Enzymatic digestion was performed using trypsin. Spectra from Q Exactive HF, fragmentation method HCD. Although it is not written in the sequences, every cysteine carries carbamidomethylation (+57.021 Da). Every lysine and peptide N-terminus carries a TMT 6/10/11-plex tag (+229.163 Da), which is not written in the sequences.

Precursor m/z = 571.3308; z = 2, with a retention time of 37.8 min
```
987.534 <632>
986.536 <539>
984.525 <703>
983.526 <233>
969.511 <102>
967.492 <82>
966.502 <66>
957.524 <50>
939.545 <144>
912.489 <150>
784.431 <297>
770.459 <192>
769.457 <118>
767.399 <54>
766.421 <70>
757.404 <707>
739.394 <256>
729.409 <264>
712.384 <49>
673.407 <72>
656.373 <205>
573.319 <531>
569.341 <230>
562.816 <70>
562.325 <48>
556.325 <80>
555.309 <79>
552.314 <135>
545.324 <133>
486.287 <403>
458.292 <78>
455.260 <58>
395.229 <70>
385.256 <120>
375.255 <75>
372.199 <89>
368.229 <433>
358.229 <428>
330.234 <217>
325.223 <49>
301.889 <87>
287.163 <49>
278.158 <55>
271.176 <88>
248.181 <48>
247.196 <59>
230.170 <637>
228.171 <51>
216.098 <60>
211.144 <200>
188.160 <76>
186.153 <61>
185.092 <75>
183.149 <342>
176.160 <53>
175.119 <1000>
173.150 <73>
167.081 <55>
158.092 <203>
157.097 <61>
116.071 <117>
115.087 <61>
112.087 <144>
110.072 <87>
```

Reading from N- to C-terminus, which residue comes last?
R (arginine).

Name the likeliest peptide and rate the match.
* QQSPSPIR [99%]

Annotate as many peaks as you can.
175.119 -> y1, 385.256 -> y3, 569.341 -> y5, 656.373 -> y6, 784.431 -> y7, 358.229 -> b1, 486.287 -> b2, 573.319 -> b3, 757.404 -> b5, 158.092 -> y1-NH3, 271.176 -> y2-NH3, 368.229 -> y3-NH3, 455.260 -> y4-NH3, 552.314 -> y5-NH3, 766.421 -> y7-H2O, 767.399 -> y7-NH3, 555.309 -> b3-H2O, 739.394 -> b5-H2O, 330.234 -> a1, 458.292 -> a2, 545.324 -> a3, 729.409 -> a5, 562.325 -> precursor-H2O(2+), 562.816 -> precursor-NH3(2+), 157.097 -> int. SP-CO, 167.081 -> int. SP-H2O, 183.149 -> int. PI-CO, 185.092 -> int. SP, 211.144 -> int. PI, 216.098 -> int. QS, 395.229 -> int. PSPI, 112.087 -> Imm-R-NH3, 230.170 -> intact tag

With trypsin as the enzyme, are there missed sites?
None were missed.

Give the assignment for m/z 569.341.
m/z: 569.341 | Ion: y5 | Description: the last 5 residues (PSPIR), charge 1+